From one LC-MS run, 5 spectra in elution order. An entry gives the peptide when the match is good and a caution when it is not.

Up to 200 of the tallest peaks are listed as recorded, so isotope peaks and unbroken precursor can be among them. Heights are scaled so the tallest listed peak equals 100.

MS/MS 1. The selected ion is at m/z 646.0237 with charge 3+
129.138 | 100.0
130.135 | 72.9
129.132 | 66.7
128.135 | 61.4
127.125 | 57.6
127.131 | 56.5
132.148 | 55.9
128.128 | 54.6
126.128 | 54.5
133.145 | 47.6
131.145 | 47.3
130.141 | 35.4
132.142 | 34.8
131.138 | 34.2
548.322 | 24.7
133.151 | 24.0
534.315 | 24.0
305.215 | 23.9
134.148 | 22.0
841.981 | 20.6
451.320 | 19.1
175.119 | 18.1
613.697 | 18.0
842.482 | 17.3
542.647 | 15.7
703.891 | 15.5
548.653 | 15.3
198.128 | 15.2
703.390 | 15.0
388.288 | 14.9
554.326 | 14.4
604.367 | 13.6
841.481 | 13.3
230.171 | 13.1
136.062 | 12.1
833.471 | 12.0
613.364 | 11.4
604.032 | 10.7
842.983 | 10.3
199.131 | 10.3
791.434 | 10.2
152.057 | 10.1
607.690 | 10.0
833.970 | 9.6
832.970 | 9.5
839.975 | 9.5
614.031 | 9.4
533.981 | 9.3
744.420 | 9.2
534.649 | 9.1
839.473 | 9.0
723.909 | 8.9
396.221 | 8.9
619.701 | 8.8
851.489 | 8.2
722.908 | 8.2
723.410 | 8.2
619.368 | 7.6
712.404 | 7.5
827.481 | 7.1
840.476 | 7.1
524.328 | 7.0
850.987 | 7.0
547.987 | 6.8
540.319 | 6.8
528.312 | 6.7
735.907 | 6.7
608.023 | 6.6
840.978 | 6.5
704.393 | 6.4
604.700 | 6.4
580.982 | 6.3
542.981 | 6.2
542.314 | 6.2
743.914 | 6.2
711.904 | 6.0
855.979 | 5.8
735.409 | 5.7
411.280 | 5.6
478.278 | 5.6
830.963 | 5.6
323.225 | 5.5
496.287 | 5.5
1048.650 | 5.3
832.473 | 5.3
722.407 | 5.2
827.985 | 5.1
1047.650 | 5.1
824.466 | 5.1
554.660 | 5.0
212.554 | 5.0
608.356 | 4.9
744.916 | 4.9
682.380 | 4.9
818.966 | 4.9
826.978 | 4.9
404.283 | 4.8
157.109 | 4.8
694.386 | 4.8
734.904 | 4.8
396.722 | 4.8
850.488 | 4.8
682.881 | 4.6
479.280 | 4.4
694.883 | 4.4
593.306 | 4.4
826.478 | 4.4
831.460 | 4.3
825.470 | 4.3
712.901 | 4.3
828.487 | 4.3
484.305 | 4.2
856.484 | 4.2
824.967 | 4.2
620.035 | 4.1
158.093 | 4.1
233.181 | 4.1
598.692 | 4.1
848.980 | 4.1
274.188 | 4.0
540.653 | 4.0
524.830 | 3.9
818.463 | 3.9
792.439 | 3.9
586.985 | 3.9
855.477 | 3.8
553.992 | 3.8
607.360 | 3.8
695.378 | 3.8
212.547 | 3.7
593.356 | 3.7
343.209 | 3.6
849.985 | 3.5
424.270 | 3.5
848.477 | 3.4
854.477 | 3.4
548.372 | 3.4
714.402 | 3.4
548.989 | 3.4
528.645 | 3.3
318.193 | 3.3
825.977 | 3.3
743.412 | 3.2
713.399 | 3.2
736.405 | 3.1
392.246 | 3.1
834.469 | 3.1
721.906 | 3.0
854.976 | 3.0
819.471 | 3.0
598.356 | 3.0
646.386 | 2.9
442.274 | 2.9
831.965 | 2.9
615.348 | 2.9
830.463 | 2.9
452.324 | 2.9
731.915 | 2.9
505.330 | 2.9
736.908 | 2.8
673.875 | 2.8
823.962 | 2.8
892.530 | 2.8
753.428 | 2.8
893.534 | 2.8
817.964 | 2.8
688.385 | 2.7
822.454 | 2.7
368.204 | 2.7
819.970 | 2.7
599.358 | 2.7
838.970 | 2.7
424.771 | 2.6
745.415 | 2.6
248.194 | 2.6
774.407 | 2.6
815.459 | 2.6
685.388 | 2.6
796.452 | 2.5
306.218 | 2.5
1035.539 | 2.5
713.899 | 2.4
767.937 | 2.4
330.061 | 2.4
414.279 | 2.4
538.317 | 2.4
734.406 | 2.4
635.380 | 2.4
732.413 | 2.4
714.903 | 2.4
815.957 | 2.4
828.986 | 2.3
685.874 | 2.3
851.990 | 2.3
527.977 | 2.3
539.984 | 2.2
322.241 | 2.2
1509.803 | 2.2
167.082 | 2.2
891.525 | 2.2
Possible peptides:
#1 (tmtpro)-SSRSS(ph)PELTRK(tmtpro): 0.90
Neutral mass: 1935.049 Da
Matched peaks: 451.320 y1 | 411.280 y4 2+ | 1047.650 y6 | 524.328 y6 2+ | 392.246 b1 | 635.380 b3 | 318.193 b3 2+ | 722.407 b4 | 791.434 b5-H3PO4 | 396.221 b5-H3PO4 2+ | 694.386 b10-H3PO4 2+ | 613.364 prec-H3PO4 3+ | 305.215 tag ion | 126.128 tag reporter | 127.125 tag reporter | 127.131 tag reporter | 128.128 tag reporter | 128.135 tag reporter | 129.132 tag reporter | 129.138 tag reporter | 130.135 tag reporter | 130.141 tag reporter | 131.138 tag reporter | 131.145 tag reporter | 132.142 tag reporter | 132.148 tag reporter | 133.145 tag reporter | 133.151 tag reporter | 134.148 tag reporter | 306.218 tag ion iso1 | 396.722 b5-H3PO4 2+ iso1 | 452.324 y1 iso1 | 524.830 y6 2+ iso1 | 613.697 prec-H3PO4 3+ iso1 | 614.031 prec-H3PO4 3+ iso2 | 694.883 b10-H3PO4 2+ iso1 | 792.439 b5-H3PO4 iso1 | 1048.650 y6 iso1

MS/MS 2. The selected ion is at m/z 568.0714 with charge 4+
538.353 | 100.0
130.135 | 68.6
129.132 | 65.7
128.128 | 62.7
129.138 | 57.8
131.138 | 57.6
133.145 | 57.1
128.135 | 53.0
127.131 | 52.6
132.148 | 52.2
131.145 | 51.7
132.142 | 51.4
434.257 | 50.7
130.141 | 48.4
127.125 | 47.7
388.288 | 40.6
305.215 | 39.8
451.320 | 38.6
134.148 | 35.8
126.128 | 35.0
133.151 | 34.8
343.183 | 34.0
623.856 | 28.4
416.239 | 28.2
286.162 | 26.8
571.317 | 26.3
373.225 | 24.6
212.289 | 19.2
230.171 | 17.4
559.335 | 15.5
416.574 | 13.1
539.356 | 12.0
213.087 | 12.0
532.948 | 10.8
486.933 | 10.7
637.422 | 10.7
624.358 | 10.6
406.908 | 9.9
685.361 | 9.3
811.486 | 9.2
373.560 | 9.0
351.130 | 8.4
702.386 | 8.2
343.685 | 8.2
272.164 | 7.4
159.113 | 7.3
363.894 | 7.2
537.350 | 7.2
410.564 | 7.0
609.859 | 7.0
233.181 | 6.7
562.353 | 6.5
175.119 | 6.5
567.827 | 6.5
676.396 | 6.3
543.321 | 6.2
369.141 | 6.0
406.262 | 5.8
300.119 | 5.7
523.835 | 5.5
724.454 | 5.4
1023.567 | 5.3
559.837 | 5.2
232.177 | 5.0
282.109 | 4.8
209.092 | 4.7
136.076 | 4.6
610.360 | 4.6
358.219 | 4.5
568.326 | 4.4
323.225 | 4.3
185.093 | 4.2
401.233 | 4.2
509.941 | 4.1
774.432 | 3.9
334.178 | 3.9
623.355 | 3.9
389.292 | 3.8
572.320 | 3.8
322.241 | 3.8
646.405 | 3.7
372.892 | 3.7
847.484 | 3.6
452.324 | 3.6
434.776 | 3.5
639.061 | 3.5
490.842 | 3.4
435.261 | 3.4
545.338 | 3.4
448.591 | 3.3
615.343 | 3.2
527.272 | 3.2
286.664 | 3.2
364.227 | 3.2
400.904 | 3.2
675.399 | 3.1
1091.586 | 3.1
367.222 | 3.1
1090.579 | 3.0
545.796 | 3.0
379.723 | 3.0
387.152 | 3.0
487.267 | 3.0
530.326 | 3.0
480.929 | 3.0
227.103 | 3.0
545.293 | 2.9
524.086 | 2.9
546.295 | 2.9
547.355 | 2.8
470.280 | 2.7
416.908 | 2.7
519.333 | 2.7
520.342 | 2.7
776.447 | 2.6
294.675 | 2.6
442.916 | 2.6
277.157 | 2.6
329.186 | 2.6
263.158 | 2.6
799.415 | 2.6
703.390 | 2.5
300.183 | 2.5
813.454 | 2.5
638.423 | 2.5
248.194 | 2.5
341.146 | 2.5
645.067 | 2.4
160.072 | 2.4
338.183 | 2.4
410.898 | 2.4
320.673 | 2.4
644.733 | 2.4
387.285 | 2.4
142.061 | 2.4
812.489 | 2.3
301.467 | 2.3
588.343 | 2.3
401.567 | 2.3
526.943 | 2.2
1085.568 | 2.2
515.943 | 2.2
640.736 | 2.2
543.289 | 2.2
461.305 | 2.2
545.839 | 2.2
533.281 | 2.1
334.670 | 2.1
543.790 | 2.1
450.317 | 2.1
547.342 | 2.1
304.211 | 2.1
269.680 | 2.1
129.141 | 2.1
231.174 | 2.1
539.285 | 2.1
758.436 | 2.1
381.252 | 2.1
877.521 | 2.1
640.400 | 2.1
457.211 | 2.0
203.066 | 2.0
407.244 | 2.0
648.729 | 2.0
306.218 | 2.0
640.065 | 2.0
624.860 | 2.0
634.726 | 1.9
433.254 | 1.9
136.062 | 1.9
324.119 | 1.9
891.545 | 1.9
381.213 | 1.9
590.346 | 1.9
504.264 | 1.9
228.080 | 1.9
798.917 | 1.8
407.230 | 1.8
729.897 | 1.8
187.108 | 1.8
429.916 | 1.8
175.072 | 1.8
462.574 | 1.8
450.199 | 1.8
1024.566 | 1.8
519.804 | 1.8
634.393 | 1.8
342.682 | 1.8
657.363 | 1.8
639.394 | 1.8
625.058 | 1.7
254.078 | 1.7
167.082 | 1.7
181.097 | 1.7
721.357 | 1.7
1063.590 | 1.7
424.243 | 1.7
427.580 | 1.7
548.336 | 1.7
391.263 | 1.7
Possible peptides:
#1 (tmtpro)-EHELLYRINAQM(ox)K(tmtpro): 0.95
Neutral mass: 2268.256 Da
Matched peaks: 451.320 y1 | 448.591 y8 3+ | 434.257 b1 | 571.317 b2 | 286.162 b2 2+ | 813.454 b4 | 407.230 b4 2+ | 545.293 b6 2+ | 623.355 b7 2+ | 277.157 b2-H2O 2+ | 406.262 a1 | 543.321 a2 | 136.076 Y immonium | 305.215 tag ion | 126.128 tag reporter | 127.125 tag reporter | 127.131 tag reporter | 128.128 tag reporter | 128.135 tag reporter | 129.132 tag reporter | 129.138 tag reporter | 129.141 tag reporter | 130.135 tag reporter | 130.141 tag reporter | 131.138 tag reporter | 131.145 tag reporter | 132.142 tag reporter | 132.148 tag reporter | 133.145 tag reporter | 133.151 tag reporter | 134.148 tag reporter | 286.664 b2 2+ iso1 | 306.218 tag ion iso1 | 435.261 b1 iso1 | 452.324 y1 iso1 | 545.796 b6 2+ iso1 | 546.295 b6 2+ iso2 | 572.320 b2 iso1

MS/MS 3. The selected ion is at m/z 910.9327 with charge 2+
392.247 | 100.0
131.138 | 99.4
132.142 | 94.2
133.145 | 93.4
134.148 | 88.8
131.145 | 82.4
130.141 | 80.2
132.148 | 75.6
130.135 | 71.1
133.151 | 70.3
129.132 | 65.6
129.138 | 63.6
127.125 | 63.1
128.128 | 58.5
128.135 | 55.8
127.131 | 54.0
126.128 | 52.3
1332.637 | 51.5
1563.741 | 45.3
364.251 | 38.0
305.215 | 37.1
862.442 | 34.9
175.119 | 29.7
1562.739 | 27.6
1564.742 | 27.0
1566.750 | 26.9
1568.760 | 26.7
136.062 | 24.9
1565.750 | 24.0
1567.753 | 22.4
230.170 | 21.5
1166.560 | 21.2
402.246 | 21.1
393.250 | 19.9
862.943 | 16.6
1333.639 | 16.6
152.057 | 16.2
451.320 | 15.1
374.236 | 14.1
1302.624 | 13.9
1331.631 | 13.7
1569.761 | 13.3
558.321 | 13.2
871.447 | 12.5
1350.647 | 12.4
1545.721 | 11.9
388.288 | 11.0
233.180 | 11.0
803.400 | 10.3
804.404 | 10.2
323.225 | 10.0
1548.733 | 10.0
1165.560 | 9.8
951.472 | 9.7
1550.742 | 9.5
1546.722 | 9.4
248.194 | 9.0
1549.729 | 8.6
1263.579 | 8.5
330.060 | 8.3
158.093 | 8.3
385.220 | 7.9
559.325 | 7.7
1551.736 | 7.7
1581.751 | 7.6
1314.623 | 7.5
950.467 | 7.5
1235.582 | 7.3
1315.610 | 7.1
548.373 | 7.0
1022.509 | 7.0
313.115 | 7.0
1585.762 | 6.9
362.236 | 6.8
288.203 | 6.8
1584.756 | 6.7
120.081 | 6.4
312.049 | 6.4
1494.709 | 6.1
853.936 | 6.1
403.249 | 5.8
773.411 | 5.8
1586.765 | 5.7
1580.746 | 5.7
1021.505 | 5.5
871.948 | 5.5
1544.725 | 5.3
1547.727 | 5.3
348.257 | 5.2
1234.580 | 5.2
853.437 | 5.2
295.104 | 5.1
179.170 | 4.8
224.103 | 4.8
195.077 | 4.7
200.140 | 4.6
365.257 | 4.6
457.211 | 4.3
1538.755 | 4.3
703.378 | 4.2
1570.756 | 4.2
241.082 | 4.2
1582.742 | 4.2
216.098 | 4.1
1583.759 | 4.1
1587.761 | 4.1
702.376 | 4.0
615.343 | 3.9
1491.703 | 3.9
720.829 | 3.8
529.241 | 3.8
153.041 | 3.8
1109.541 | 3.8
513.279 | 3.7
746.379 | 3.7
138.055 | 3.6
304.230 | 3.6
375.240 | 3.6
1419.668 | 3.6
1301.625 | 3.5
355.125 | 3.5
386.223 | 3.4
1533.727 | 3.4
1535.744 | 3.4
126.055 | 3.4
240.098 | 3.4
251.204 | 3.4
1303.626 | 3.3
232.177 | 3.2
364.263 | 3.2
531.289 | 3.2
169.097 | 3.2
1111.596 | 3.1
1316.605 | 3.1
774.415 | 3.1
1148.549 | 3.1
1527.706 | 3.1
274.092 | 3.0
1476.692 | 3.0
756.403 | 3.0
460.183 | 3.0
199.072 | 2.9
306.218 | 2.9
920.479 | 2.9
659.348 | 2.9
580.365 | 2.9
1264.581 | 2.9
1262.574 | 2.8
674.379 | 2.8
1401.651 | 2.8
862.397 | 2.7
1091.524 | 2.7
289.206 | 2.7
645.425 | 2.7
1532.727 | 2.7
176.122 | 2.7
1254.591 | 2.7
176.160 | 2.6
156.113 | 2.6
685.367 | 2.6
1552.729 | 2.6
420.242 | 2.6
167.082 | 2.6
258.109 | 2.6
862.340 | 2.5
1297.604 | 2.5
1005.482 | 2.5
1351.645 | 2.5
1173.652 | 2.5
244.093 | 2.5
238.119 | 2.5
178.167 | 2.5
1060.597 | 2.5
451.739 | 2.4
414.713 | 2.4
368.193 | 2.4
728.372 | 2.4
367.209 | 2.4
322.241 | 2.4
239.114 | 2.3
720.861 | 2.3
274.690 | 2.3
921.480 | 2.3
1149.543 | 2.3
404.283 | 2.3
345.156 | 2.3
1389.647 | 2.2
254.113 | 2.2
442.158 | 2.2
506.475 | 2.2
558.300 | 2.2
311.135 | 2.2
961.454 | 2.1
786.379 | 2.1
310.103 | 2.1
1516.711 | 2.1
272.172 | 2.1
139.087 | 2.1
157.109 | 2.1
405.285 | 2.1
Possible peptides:
#1 (tmtpro)-SPS(ph)GSAFGSQENLR: 0.95
Neutral mass: 1819.851 Da
Matched peaks: 175.119 y1 | 288.203 y2 | 402.246 y3 | 531.289 y4 | 659.348 y5 | 746.379 y6 | 803.400 y7 | 950.467 y8 | 1021.505 y9 | 1165.560 y11 | 392.247 b1 | 157.109 y1-H2O | 158.093 y1-NH3 | 385.220 y3-NH3 | 513.279 y4-H2O | 728.372 y6-H2O | 786.379 y7-NH3 | 1234.580 y12-H3PO4 | 1331.631 y13-H3PO4 | 558.321 b3-H3PO4 | 615.343 b4-H3PO4 | 702.376 b5-H3PO4 | 773.411 b6-H3PO4 | 920.479 b7-H3PO4 | 364.251 a1 | 216.098 int(GSA) | 120.081 F immonium | 305.215 tag ion | 126.128 tag reporter | 127.125 tag reporter | 127.131 tag reporter | 128.128 tag reporter | 128.135 tag reporter | 129.132 tag reporter | 129.138 tag reporter | 130.135 tag reporter | 130.141 tag reporter | 131.138 tag reporter | 131.145 tag reporter | 132.142 tag reporter | 132.148 tag reporter | 133.145 tag reporter | 133.151 tag reporter | 134.148 tag reporter | 176.122 y1 iso1 | 289.206 y2 iso1 | 306.218 tag ion iso1 | 365.257 a1 iso1 | 386.223 y3-NH3 iso1 | 393.250 b1 iso1 | 403.249 y3 iso1 | 559.325 b3-H3PO4 iso1 | 774.415 b6-H3PO4 iso1 | 804.404 y7 iso1 | 921.480 b7-H3PO4 iso1 | 1022.509 y9 iso1 | 1235.582 y12-H3PO4 iso1

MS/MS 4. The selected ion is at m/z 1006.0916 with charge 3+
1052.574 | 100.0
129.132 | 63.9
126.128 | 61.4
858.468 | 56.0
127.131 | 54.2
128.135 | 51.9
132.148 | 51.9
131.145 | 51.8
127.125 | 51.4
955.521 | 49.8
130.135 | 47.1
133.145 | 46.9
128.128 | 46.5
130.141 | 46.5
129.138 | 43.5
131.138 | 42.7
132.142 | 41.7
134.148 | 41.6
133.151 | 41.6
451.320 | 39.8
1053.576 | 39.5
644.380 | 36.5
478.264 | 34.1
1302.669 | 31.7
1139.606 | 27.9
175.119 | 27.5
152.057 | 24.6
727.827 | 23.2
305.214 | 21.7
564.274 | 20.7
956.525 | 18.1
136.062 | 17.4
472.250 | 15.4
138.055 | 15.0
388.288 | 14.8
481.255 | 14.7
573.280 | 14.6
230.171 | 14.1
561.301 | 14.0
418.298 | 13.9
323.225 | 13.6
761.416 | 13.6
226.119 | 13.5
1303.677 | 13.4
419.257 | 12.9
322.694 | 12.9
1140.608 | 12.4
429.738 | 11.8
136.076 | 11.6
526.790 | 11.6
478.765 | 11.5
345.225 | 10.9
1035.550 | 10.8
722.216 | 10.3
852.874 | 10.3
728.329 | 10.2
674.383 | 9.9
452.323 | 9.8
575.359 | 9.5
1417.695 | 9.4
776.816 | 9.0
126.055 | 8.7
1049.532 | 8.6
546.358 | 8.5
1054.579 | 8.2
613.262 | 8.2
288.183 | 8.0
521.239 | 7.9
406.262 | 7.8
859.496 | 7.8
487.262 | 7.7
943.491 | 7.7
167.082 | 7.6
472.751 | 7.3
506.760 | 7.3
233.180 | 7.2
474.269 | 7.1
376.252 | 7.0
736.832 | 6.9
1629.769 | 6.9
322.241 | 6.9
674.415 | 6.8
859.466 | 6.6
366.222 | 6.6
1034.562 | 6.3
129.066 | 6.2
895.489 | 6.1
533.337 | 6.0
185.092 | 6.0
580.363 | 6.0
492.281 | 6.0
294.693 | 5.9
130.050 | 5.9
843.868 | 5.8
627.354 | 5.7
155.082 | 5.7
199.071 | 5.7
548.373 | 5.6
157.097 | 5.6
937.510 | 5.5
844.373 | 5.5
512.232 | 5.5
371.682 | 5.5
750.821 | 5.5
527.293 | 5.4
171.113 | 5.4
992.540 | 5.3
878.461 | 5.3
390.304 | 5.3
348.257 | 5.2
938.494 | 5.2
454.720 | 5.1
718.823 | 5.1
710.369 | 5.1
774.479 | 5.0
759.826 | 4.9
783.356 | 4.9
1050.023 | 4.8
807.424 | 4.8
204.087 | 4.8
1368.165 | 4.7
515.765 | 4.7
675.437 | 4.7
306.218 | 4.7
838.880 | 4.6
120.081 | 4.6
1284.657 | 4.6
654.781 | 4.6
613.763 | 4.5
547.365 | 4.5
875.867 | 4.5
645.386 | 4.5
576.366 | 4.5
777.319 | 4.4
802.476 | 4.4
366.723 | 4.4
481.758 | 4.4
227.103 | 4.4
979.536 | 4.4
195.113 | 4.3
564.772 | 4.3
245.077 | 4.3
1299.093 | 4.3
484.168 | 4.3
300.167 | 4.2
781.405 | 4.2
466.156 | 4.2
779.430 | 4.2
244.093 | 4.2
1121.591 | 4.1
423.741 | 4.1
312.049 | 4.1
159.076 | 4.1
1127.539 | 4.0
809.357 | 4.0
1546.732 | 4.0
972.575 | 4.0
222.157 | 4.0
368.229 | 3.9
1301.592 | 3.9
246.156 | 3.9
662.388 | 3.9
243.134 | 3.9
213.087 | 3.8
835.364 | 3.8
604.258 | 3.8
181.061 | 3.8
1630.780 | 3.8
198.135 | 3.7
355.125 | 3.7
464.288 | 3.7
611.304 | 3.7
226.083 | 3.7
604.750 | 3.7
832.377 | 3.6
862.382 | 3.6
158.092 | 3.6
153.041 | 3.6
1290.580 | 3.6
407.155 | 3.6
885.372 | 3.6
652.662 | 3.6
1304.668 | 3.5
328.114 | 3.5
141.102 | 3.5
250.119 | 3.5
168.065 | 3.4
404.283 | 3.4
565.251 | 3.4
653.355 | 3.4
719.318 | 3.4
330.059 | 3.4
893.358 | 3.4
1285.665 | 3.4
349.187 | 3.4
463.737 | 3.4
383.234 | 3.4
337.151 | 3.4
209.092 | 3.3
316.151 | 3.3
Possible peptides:
#1 (tmtpro)-NRS(ph)PSDS(ph)DM(ox)EDYSPPPSLSEVAR: 0.90
Neutral mass: 3015.253 Da
Matched peaks: 175.119 y1 | 246.156 y2 | 345.225 y3 | 474.269 y4 | 561.301 y5 | 674.383 y6 | 761.416 y7 | 858.468 y8 | 429.738 y8 2+ | 955.521 y9 | 478.264 y9 2+ | 1052.574 y10 | 526.790 y10 2+ | 1139.606 y11 | 1302.669 y12 | 1417.695 y13 | 1546.732 y14 | 419.257 b1 | 575.359 b2 | 288.183 b2 2+ | 371.682 b3 2+ | 521.239 b6 2+ | 158.092 y1-NH3 | 937.510 y9-H2O | 938.494 y9-NH3 | 1034.562 y10-H2O | 1035.550 y10-NH3 | 1121.591 y11-H2O | 1284.657 y12-H2O | 1629.769 y15-CH4SO | 838.880 y15-NH3 2+ | 644.380 b3-H3PO4 | 322.694 b3-H3PO4 2+ | 454.720 b5-H2O 2+ | 943.491 b6-H3PO4 | 472.250 b6-H3PO4 2+ | 512.232 b6-H2O 2+ | 613.262 b8-H3PO4 2+ | 157.097 int(PS-CO) | 167.082 int(PS-H2O) | 171.113 int(VA) | 185.092 int(PS) | 195.113 int(PP) | 245.077 int(ED) | 316.151 int(SEV) | 492.281 int(PPPSL) | 611.304 int(PPSLSE) | 136.076 Y immonium | 305.214 tag ion | 126.128 tag reporter | 127.125 tag reporter | 127.131 tag reporter | 128.128 tag reporter | 128.135 tag reporter | 129.132 tag reporter | 129.138 tag reporter | 130.135 tag reporter | 130.141 tag reporter | 131.138 tag reporter | 131.145 tag reporter | 132.142 tag reporter | 132.148 tag reporter | 133.145 tag reporter | 133.151 tag reporter | 134.148 tag reporter | 306.218 tag ion iso1 | 472.751 b6-H3PO4 2+ iso1 | 478.765 y9 2+ iso1 | 527.293 y10 2+ iso1 | 576.366 b2 iso1 | 613.763 b8-H3PO4 2+ iso1 | 645.386 b3-H3PO4 iso1 | 859.466 y8 iso1 | 956.525 y9 iso1 | 1053.576 y10 iso1 | 1054.579 y10 iso2 | 1140.608 y11 iso1 | 1285.665 y12-H2O iso1 | 1303.677 y12 iso1 | 1630.780 y15-CH4SO iso1

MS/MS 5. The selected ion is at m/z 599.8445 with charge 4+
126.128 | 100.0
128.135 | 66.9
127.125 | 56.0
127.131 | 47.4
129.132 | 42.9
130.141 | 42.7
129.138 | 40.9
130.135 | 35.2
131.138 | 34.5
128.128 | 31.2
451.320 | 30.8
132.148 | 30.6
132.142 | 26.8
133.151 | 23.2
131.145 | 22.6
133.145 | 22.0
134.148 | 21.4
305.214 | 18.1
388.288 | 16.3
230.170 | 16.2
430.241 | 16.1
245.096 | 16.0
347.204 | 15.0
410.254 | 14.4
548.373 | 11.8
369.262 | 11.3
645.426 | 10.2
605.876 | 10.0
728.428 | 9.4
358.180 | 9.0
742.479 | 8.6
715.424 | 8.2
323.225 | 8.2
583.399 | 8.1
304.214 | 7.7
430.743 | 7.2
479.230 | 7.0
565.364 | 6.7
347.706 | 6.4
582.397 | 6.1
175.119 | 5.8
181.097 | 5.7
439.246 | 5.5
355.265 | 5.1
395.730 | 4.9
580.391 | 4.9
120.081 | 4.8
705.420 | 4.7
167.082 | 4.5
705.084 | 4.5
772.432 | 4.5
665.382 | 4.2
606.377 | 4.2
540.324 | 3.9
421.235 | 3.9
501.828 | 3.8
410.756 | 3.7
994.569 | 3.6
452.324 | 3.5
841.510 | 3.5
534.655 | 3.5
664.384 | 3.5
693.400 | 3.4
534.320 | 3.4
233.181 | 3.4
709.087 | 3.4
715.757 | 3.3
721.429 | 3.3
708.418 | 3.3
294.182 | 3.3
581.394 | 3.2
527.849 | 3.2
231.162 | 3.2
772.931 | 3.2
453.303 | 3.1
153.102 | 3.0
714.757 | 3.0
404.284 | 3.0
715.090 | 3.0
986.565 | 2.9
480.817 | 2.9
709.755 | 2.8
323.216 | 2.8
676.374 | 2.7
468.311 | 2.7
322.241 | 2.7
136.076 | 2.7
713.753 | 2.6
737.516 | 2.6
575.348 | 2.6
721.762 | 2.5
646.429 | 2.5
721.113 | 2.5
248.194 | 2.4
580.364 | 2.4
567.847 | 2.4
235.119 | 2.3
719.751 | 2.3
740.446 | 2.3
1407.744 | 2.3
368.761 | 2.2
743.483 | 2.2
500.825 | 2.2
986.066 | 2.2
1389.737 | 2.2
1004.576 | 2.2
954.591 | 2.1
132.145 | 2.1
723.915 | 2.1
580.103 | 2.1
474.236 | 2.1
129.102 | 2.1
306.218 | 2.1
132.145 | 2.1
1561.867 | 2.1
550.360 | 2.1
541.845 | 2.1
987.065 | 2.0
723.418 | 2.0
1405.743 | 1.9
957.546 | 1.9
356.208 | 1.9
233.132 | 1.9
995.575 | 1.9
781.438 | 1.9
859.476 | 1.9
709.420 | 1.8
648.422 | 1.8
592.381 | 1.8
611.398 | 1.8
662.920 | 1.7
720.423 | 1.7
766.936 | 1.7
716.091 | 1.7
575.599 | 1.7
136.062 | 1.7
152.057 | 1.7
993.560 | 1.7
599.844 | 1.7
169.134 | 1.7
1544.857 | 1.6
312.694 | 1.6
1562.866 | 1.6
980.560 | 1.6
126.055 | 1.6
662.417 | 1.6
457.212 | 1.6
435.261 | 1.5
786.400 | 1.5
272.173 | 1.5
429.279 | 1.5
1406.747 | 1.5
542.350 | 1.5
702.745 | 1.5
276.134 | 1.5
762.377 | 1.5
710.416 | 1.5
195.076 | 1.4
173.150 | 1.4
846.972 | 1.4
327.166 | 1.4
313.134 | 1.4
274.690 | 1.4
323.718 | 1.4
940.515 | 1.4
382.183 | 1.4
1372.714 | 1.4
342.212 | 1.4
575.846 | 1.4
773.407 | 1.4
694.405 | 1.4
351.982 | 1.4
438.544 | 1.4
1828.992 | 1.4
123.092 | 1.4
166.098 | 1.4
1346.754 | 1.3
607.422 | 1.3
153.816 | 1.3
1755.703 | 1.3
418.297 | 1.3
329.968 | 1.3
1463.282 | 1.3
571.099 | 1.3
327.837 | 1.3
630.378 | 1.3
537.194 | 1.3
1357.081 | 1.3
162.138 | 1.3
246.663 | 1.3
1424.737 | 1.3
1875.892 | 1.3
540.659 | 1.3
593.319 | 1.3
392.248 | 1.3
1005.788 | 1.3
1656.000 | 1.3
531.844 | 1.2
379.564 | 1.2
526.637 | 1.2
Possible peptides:
#1 (tmtpro)-K(tmtpro)PTFQLSS(ph)PDRK(tmtpro): 0.70
#2 (tmtpro)-K(tmtpro)PTFQLS(ph)SPDRK(tmtpro): 0.25
The site of the modification is ambiguous.
Neutral mass: 2395.349 Da
Matched peaks (top candidate): 451.320 y1 | 607.422 y2 | 304.214 y2 2+ | 410.254 y4 2+ | 737.516 b1 | 369.262 b1 2+ | 468.311 b3 2+ | 541.845 b4 2+ | 605.876 b5 2+ | 662.417 b6 2+ | 1561.867 y11-H3PO4 | 781.438 y11-H3PO4 2+ | 740.446 b8-H3PO4 2+ | 575.348 prec-H3PO4 4+ | 599.844 prec 4+ | 120.081 F immonium | 305.214 tag ion | 126.128 tag reporter | 127.125 tag reporter | 127.131 tag reporter | 128.128 tag reporter | 128.135 tag reporter | 129.132 tag reporter | 129.138 tag reporter | 130.135 tag reporter | 130.141 tag reporter | 131.138 tag reporter | 131.145 tag reporter | 132.142 tag reporter | 132.145 tag reporter | 132.145 tag reporter | 132.148 tag reporter | 133.145 tag reporter | 133.151 tag reporter | 134.148 tag reporter | 306.218 tag ion iso1 | 410.756 y4 2+ iso1 | 452.324 y1 iso1 | 542.350 b4 2+ iso1 | 575.599 prec-H3PO4 4+ iso1 | 575.846 prec-H3PO4 4+ iso2 | 606.377 b5 2+ iso1 | 662.920 b6 2+ iso1 | 1562.866 y11-H3PO4 iso1

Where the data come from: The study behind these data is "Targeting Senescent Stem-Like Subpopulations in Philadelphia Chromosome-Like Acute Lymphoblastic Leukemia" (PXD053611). The analysed material came from Mus musculus. The study looks for mechanisms of therapeutic escape in CRLF2-rearranged Ph-like acute lymphoblastic leukemia patient-derived xenografts treated in vivo with the JAK inhibitor ruxolitinib. Leukemia cells harvested at five treatment timepoints from two xenograft models were combined in one TMT16 phosphoproteomics pool. The pool was fractionated, and each run is one fraction. The sample: run type: fraction series; material: leukemia cells from xenograft; health: CRLF2-rearranged Ph-like B-cell acute lymphoblastic leukemia; treatment: ruxolitinib in vivo; extract: TiO2 phosphopeptide enrichment; mixed channels: ruxolitinib 0, 3, 7, 28, 56 days in two xenograft models; fraction: 10. Peptides were generated by digestion with trypsin. Mass spectrometer: Q Exactive HF. Fragmentation method: HCD.